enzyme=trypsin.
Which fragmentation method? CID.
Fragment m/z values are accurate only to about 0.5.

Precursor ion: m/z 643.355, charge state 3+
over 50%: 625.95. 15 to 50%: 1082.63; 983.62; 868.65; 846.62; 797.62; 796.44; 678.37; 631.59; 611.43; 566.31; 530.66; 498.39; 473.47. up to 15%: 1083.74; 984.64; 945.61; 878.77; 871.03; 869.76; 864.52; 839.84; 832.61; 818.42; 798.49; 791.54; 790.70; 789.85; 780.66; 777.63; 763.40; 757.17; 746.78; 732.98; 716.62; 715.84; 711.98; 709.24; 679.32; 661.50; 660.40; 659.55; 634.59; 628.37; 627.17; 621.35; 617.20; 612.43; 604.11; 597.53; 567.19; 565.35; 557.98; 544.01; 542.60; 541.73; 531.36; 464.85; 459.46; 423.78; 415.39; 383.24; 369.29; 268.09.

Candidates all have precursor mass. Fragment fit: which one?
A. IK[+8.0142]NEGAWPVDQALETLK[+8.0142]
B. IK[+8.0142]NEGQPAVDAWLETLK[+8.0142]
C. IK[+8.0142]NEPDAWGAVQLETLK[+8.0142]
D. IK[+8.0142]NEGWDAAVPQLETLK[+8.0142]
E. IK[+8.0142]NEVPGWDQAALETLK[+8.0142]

The answer is B. Match counts for b and y ions: 9 for A, 21 for B, 9 for C, 8 for D and 9 for E.

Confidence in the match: confident
Annotation: y3+ 369.29, y4+ 498.39, y5+ 611.43, y6+ 797.62, y7+ 868.65, y8+ 983.62, y9+ 1082.63, y9++ 541.73, y11++ 625.95, b6+ 678.37, b8+ 846.62, b8++ 423.78, b9+ 945.61, b9++ 473.47, b11++ 566.31, b12++ 659.55, b14++ 780.66, b6-NH3+ 661.50, y5+ M+1 612.43, b6+ M+1 679.32, y6+ M+1 798.49, y7+ M+1 869.76, y8+ M+1 984.64, y9+ M+1 1083.74